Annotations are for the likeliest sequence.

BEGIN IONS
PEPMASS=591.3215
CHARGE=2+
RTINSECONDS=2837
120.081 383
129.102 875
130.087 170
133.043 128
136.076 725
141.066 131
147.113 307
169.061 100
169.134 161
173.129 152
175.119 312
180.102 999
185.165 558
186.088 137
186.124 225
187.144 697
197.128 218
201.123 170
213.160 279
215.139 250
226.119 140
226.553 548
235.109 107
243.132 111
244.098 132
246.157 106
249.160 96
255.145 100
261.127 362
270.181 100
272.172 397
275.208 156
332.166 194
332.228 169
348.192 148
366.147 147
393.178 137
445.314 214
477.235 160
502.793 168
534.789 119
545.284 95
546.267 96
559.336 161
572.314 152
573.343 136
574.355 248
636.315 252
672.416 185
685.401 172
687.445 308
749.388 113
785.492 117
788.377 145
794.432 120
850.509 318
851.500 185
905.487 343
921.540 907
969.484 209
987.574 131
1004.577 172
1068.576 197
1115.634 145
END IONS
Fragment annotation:
175.12 → y1
636.32 → y6
749.39 → y7
969.48 → y9
213.16 → b2
270.18 → b3
572.31 → y6-CH4SO
685.40 → y7-CH4SO
905.49 → y9-CH4SO
185.17 → a2
136.08 → Y immonium
Leading candidate: LVGYIAAAM[+15.9949]TR 0.75 / something unlisted 0.25
Observed mass: 1180.628 Da

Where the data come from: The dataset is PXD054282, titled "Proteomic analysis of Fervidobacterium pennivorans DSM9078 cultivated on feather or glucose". organism=Fervidobacterium pennivorans DSM 9078. Sample details: strain: DSM 9078; genome: CP003260. Peptides were produced with trypsin as the protease. Run on Orbitrap Exploris 480.